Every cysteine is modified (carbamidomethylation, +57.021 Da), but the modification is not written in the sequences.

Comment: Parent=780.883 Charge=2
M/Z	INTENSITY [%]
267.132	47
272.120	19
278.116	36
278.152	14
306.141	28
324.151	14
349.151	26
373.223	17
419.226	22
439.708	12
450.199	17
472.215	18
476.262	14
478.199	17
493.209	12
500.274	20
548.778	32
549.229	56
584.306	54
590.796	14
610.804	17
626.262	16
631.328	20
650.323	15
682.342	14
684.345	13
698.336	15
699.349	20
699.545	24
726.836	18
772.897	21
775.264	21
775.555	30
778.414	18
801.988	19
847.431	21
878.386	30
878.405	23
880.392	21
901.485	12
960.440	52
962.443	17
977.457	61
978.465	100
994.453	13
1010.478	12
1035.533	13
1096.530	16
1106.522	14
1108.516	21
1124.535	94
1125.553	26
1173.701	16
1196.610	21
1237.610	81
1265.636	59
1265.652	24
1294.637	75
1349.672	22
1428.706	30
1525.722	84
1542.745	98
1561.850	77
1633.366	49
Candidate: NYAEAK(+86.04)DVFLGTF
Confidence: fairly confident
Modified residues: hydroxyisobutyrylation on K6
Monoisotopic mass: 1559.7508 Da
Explained intensity: 45%
Backbone bonds with an ion: 10 of 12
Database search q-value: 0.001
Species: Mus musculus
Measured neutral mass: 1559.751 Da
Residues whose order the peaks leave open: N1-Y2, K6-D7
Matched peaks:
267.132 y2
278.116 b2
306.141 y3-H2O
324.151 y3
349.151 b3
419.226 y4-H2O
450.199 a4
478.199 b4
500.274 internal AK(+86.04)DV
549.229 b5
584.306 y5
610.804 b10-NH3++
698.336 b12++
878.386 b7
960.440 b8-NH3
977.457 b8
1096.530 a9
1106.522 b9-H2O
1124.535 b9
1237.610 b10
1265.636 y11-H2O
1294.637 b11
1428.706 y12-H2O

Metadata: The sample derives from Mus musculus. Sample conditions: material: kidney. Digestion: trypsin. The spectra were recorded on timsTOF Pro. Charge deconvolution was applied to those fragments whose charge was readable.